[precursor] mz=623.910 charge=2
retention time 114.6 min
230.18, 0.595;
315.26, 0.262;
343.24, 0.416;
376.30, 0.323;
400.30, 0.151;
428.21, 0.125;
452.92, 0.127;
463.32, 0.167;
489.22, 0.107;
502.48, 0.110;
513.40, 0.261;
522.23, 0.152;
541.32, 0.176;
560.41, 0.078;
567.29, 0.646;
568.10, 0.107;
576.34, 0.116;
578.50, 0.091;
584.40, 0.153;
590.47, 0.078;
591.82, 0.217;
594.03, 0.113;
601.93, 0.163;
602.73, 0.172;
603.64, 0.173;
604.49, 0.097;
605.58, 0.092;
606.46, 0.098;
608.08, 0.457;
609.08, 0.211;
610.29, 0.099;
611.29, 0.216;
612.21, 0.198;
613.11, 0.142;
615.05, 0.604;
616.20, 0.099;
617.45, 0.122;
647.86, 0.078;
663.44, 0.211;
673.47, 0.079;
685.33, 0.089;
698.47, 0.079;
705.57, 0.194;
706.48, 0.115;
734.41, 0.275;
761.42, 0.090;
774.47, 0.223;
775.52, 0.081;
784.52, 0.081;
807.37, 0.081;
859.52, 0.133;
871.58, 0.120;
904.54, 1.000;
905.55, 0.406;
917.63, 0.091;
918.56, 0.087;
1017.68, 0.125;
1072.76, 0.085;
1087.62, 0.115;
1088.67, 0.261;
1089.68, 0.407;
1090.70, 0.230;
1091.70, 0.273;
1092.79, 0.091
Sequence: [TMT6plex]-LGIASLSK[TMT6plex]
Posterior probability: 99%
Intensity explained: 37%
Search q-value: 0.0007
Protein match: Kinesin-like protein KIF26B (KIF26B, Q2KJY2)
Protein's organism: Homo sapiens
Stretches of unproven order: none
What each peak is: 315.26 = a1+, 343.24 = b1+, 376.30 = y1+, 400.30 = b2+, 452.92 = y7++, 463.32 = y2+, 513.40 = b3+, 576.34 = y3+, 584.40 = b4+, 615.05 = p-H2O++, 663.44 = y4+, 734.41 = y5+, 784.52 = b6+, 871.58 = b7+, 904.54 = y7+, 905.55 = y7+ isotope

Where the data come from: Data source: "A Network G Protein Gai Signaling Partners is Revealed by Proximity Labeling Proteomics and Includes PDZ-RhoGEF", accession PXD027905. The sample was prepared from Homo sapiens. Peptides were generated by digestion with trypsin. Fragmentation: CID; instrument: Orbitrap Fusion. Fragment tolerance: 0.5 m/z.